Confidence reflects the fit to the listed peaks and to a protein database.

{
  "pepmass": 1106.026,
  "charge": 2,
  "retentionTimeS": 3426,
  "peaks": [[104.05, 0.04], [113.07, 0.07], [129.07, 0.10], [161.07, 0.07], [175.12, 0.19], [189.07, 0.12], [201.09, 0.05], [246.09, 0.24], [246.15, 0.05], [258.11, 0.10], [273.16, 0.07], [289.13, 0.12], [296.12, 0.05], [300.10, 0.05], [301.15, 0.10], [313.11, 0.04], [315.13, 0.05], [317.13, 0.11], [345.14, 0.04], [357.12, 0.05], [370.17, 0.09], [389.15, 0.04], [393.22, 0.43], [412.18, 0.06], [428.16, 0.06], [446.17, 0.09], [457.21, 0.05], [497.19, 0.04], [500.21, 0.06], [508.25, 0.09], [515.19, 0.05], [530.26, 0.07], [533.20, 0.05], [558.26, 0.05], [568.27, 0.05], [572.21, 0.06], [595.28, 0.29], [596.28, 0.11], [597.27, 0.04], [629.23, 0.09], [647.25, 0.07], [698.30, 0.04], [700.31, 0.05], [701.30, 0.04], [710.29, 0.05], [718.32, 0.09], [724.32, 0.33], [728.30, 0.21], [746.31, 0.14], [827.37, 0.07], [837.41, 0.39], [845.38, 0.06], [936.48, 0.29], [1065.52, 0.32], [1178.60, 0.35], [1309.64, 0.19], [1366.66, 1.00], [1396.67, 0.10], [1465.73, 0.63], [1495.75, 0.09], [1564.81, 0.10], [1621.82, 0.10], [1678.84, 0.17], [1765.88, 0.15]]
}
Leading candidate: GMGGESGGIVGMLEVIESDFAR [favoured]
Neutral mass: 2210.037 Da
Ions assigned: 104.05 (M immonium) | 161.07 (a2) | 175.12 (y1) | 189.07 (b2) | 246.09 (b3) | 246.15 (y2) | 393.22 (y3) | 508.25 (y4) | 595.28 (y5) | 718.32 (a9) | 724.32 (y6) | 728.30 (b9-18) | 746.31 (b9) | 827.37 (b10-18) | 837.41 (y7) | 845.38 (b10) | 936.48 (y8) | 1065.52 (y9) | 1178.60 (y10) | 1309.64 (y11) | 1366.66 (y12) | 1465.73 (y13)

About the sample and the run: This one is from Prorocentrum donghaiense. Digestion enzyme: trypsin. The fragmentation method was HCD, and the measurements were made on Q Exactive HF.